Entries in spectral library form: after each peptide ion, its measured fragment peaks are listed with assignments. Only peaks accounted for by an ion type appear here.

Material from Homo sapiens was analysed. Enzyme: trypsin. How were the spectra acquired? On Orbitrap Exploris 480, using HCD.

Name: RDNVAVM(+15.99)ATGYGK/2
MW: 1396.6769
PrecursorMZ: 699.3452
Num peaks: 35
129.10 20 y1-H2O
130.09 8 y1-NH3
136.08 19 Y immonium
147.11 13 y1
186.12 9 y2-H2O
204.13 31 y2
219.08 2 M(+15.99)A internal
272.14 4 b2
367.20 10 y3
386.18 2 b3
401.70 9 b7++
424.22 13 y4
457.25 4 a4
485.25 4 b4
516.25 2 b10++
525.27 7 y5
556.28 6 b5
596.30 4 y6
655.35 15 b6
667.35 100 precursor-CH4SO++
738.39 5 b7-CH4SO
802.39 7 b7
809.43 4 b8-CH4SO
845.43 4 a8
873.42 6 b8
910.47 6 b9-CH4SO
946.48 3 a9
967.50 13 b10-CH4SO
974.48 4 b9
1031.49 11 b10
1130.56 7 b11-CH4SO
1166.56 5 a11
1187.58 5 b12-CH4SO
1194.56 6 b11
1251.58 2 b12
How sure: very high